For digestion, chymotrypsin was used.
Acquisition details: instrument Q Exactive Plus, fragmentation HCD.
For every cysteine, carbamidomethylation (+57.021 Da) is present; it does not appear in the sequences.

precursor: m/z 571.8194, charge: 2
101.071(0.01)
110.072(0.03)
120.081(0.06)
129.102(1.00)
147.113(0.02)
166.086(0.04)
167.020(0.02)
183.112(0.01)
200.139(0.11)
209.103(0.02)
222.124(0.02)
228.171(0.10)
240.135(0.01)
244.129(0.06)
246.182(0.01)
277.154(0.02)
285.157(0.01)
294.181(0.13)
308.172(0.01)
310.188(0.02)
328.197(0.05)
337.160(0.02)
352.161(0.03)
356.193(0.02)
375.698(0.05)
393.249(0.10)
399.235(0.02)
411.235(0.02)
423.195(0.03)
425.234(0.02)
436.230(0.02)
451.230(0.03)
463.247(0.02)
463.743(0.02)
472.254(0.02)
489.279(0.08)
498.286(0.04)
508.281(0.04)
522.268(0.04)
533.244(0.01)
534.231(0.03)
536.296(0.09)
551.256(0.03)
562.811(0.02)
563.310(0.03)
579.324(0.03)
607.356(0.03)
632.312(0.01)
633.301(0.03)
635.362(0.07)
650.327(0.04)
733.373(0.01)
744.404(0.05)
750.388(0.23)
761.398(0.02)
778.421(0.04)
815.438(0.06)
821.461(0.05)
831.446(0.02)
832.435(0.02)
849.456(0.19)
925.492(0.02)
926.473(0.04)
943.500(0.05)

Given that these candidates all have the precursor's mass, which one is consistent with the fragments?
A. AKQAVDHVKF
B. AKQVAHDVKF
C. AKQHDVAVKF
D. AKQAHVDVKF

D, sequence AKQAHVDVKF.

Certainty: near certain
Fragment assignments: 166.086 (y1); 294.181 (y2); 393.249 (y3); 508.281 (y4); 744.404 (y6); 815.438 (y7); 943.500 (y8); 472.254 (y8++); 200.139 (b2); 328.197 (b3); 399.235 (b4); 536.296 (b5); 635.362 (b6); 750.388 (b7); 375.698 (b7++); 849.456 (b8); 425.234 (b8++); 489.279 (b9++); 277.154 (y2-NH3); 925.492 (y8-H2O); 926.473 (y8-NH3); 463.247 (y8-H2O++); 463.743 (y8-NH3++); 183.112 (b2-NH3); 310.188 (b3-H2O); 831.446 (b8-H2O); 832.435 (b8-NH3); 821.461 (a8); 562.811 (precursor-H2O++); 563.310 (precursor-NH3++); 209.103 (int AH); 228.171 (int VK); 308.172 (int AHV); 337.160 (int QAH); 352.161 (int HVD); 436.230 (int QAHV); 451.230 (int HVDV); 101.071 (immonium Q); 110.072 (immonium H); 120.081 (immonium F)